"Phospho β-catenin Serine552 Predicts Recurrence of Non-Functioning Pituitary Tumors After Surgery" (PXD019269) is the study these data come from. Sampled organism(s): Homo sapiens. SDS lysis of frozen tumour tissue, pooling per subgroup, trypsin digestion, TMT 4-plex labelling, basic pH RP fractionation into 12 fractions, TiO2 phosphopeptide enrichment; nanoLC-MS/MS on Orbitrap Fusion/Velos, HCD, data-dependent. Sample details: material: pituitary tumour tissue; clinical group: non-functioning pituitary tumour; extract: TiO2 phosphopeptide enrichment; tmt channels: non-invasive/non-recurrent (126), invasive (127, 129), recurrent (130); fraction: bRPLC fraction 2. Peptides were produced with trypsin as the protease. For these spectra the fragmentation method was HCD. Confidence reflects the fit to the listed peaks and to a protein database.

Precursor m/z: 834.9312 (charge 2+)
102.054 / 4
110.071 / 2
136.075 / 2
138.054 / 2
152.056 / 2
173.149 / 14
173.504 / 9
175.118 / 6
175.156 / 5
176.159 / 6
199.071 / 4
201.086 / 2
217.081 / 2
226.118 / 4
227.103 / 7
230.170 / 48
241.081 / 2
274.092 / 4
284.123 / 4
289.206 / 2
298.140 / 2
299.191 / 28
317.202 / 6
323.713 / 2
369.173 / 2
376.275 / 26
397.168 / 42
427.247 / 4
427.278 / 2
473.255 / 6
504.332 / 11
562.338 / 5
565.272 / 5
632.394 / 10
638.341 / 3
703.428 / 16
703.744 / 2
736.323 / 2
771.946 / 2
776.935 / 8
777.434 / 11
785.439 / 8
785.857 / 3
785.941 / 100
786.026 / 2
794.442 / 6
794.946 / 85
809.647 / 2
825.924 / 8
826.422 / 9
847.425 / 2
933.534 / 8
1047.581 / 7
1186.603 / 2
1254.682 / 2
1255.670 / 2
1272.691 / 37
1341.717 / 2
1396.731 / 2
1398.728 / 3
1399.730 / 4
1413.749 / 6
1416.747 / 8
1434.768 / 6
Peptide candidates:
#1 [TMT6plex]-S[Phospho]PQNVMAQQK[TMT6plex]	firm, 99%
Calculated monoisotopic mass: 1667.8472 Da | Error: +0.4 ppm | Share of listed intensity explained: 52% | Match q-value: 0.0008 | Organism: Homo sapiens | Precursor neutral mass: 1667.848 Da | Order not fixed by the main ion series: P2-Q3, V5-M6
Assigned peaks:
102.054 / 4 ?
110.071 / 2 ?
136.075 / 2 ?
138.054 / 2 ?
152.056 / 2 ?
173.149 / 14 ?
173.504 / 9 ?
175.118 / 6 ?
175.156 / 5 ?
176.159 / 6 ?
199.071 / 4 ?
201.086 / 2 ?
217.081 / 2 ?
226.118 / 4 PQ internal
227.103 / 7 ?
230.170 / 48 whole tag
241.081 / 2 ?
274.092 / 4 ?
284.123 / 4 ?
289.206 / 2 ?
298.140 / 2 ?
299.191 / 28 ?
317.202 / 6 ?
323.713 / 2 ?
369.173 / 2 a1
376.275 / 26 y1
397.168 / 42 b1
427.247 / 4 ?
427.278 / 2 ?
473.255 / 6 ?
504.332 / 11 y2
562.338 / 5 ?
565.272 / 5 ?
632.394 / 10 y3
638.341 / 3 b4-H3PO4
703.428 / 16 y4
703.744 / 2 ?
736.323 / 2 b4
771.946 / 2 ?
776.935 / 8 ?
777.434 / 11 ?
785.439 / 8 ?
785.857 / 3 ?
785.941 / 100 precursor-H3PO4++
786.026 / 2 ?
794.442 / 6 ?
794.946 / 85 ?
809.647 / 2 ?
825.924 / 8 precursor-H2O++
826.422 / 9 precursor-NH3++
847.425 / 2 ?
933.534 / 8 y6
1047.581 / 7 y7
1186.603 / 2 ?
1254.682 / 2 ?
1255.670 / 2 y9-NH3
1272.691 / 37 y9
1341.717 / 2 ?
1396.731 / 2 ?
1398.728 / 3 ?
1399.730 / 4 ?
1413.749 / 6 ?
1416.747 / 8 ?
1434.768 / 6 ?